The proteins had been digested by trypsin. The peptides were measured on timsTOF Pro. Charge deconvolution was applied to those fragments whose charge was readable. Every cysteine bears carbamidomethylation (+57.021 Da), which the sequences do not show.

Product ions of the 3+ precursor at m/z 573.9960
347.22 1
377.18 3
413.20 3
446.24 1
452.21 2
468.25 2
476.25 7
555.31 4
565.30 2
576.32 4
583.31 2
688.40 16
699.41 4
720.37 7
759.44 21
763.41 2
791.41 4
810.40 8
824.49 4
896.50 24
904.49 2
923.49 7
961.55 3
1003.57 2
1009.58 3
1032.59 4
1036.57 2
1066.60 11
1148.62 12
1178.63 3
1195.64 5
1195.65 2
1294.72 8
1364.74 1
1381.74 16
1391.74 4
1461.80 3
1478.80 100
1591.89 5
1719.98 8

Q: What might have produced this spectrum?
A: KLPSVEGLHAIVVSDR, probability 99%

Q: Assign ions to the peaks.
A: y_3 = 377.18 | int(PSVE) = 413.20 | y_4 = 476.25 | int(PSVEGL) = 583.31 | y_6 = 688.40 | y_7 = 759.44 | b_8 = 824.49 | y_8 = 896.50 | b_9 = 961.55 | y_9 = 1009.58 | b_10 = 1032.59 | y_10 = 1066.60 | y_11-NH3 = 1178.63 | y_11 = 1195.64 | y_12 = 1294.72 | y_13 = 1381.74 | y_14 = 1478.80 | y_15 = 1591.89 | prec = 1719.98